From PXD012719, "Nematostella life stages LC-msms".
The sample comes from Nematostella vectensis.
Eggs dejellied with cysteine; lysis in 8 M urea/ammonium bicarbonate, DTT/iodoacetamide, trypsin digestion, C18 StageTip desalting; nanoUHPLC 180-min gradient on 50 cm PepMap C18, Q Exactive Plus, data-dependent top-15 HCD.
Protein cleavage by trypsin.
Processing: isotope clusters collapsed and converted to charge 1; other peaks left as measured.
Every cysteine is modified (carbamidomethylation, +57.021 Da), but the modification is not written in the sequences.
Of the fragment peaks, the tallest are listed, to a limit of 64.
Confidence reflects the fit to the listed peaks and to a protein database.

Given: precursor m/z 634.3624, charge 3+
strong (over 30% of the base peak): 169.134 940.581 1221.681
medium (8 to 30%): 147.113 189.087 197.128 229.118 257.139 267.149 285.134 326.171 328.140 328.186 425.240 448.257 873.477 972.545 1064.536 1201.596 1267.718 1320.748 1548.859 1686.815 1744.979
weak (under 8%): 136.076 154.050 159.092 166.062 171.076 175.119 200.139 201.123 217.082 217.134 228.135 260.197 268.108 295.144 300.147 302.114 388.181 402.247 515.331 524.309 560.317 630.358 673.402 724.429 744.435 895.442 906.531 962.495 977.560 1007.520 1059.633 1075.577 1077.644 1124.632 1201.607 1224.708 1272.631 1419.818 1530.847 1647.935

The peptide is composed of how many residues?
The peptide is 17 residues long.

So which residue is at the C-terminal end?
The residue is lysine (K).

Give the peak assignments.
136.076 [immonium Y], 147.113 [y1], 260.197 [y2], 326.171 [PVE internal], 328.186 [VEV internal], 425.240 [VPVE internal], 524.309 [PVEVV internal], 906.531 [y7], 977.560 [y8], 1124.632 [y9], 1221.681 [y10], 1320.748 [y11], 1419.818 [y12], 1530.847 [y13-18], 1548.859 [y13], 1647.935 [y14], 1744.979 [y15]

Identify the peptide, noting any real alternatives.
{"GVPVEVVPFAYRPVMLK": 0.99}